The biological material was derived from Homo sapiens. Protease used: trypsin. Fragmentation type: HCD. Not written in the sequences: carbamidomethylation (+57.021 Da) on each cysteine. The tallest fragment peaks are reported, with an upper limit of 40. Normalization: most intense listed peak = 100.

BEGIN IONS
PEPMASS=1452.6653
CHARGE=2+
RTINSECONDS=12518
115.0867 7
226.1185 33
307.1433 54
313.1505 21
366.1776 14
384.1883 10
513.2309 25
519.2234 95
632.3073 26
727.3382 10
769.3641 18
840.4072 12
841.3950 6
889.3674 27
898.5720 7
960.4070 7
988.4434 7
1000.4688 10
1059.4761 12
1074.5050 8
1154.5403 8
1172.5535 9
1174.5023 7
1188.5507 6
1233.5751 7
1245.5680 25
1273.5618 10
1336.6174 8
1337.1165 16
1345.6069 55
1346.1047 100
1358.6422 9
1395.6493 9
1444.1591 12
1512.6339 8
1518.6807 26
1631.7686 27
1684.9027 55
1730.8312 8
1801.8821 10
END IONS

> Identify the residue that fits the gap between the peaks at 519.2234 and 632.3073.
The interval measures 113.0839 and matches leucine or isoleucine (L/I), residue mass 113.0841.

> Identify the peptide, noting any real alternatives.
- DVPQSAEGGFDAVICLGNSFAHLPDCK, high

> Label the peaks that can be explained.
internal PQ at 226.1185, y2 at 307.1433, internal PQS at 313.1505, internal PQSA at 384.1883, internal PQSAE at 513.2309, y4 at 519.2234, y5 at 632.3073, b7 at 727.3382, y6 at 769.3641, y7 at 840.4072, b10 at 988.4434, y9 at 1074.5050, b12 at 1174.5023, y10 at 1188.5507, b24-NH3^2+ at 1233.5751, y11 at 1245.5680, b13 at 1273.5618, y25-H2O^2+ at 1336.6174, y25-NH3^2+ at 1337.1165, y25^2+ at 1345.6069, y25^2+ isotope at 1346.1047, y12 at 1358.6422, precursor-NH3^2+ at 1444.1591, y13 at 1518.6807, y14 at 1631.7686, y15 at 1730.8312, y16 at 1801.8821

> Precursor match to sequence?
The error is -2.0 ppm, given a calculated m/z of 1452.6682.

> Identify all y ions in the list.
y2, y4, y5, y6, y7, y9, y10, y11, y12, y13, y14, y15, y16 and y25.